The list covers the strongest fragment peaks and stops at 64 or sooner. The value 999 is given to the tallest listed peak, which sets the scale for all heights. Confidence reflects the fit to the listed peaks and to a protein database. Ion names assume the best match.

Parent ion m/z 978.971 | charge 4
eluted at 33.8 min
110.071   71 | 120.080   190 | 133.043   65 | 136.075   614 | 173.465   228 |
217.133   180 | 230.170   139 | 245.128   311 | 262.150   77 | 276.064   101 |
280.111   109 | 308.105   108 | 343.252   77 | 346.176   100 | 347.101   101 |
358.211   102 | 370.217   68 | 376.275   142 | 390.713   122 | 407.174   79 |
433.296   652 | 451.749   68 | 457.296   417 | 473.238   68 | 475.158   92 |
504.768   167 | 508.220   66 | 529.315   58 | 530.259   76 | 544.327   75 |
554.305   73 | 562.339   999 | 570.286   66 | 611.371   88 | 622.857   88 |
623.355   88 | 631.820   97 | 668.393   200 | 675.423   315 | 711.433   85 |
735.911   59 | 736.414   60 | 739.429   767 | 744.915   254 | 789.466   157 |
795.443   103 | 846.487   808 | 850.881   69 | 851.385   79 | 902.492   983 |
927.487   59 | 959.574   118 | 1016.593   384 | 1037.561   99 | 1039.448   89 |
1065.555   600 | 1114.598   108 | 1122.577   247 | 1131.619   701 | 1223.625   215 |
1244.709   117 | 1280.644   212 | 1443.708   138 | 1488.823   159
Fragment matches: y1 +K[+229.1629] = 376.275; y2 +G = 433.296; y3 +E = 562.339; y4 +I = 675.423; y5 +N = 789.466; y6 +G = 846.487; y7 +I = 959.574; y8 +G = 1016.593; y9 +N[+0.9840] = 1131.619; y10 +I = 1244.709; y10 2+ = 622.857; y12 +PF = 1488.823; y12 2+ = 744.915; y13 2+ +T = 795.443; b1 +[+229.1629]-L = 343.252; b2 +N = 457.296; b4 +PG = 611.371; b5 +G = 668.393; b6 +A = 739.429; b7 +Y = 902.492; b8 +Y = 1065.555; b9 +G = 1122.577; b10 +T = 1223.625; b11 +G = 1280.644; b12 +Y = 1443.708; y3-H2O = 544.327; y9-NH3 = 1114.598; y12-H2O 2+ = 735.911; a6 = 711.433; a8 = 1037.561; internal PF-CO = 217.133; internal PF = 245.128; internal C[+57.0215]D = 276.064; internal C[+57.0215]F-CO = 280.111; internal C[+57.0215]F = 308.105; internal TPF = 346.176; internal C[+57.0215]DA = 347.101; internal PFI = 358.211; internal C[+57.0215]FV = 407.174; internal PFIN[+0.9840] = 473.238; internal C[+57.0215]DAQ = 475.158; internal C[+57.0215]FVT = 508.220; internal PFIN[+0.9840]G = 530.259; immonium F = 120.080; immonium C(cam) = 133.043; immonium Y = 136.075; whole tag = 230.170; y10 2+ M+1 = 623.355; y12-H2O 2+ M+1 = 736.414
Leading candidate: [+229.1629]-LNPGGAYYGTGYC[+57.0215]DAQC[+57.0215]FVTPFIN[+0.9840]GIGNIEGK[+229.1629]
Certainty: good, 90%
Next best: none
Modifications: a TMT 6/10/11-plex tag on the N-terminus, carbamidomethylation on C13, carbamidomethylation on C17, deamidation on N24 and a TMT 6/10/11-plex tag on K32
Calculated monoisotopic mass: 3911.8904 Da
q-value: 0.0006
Organism: Chaetomium thermophilum
Measured neutral mass: 3911.855 Da
Order taken from the database: P3-G4, C13-V19, P21-F22

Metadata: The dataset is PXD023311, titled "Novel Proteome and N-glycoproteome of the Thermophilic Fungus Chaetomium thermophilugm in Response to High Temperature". The biological material was derived from Thermochaetoides thermophila. Sample details: strain: CGMCC 3.17990; material: mycelium; medium: CCM medium; time: 3 days growth; temperature: 30, 50 and 55 °C mixed in one TMT set; fraction: 9. Proteins were cut into peptides with trypsin. Fragment spectra were generated by HCD and measured on Q Exactive Plus.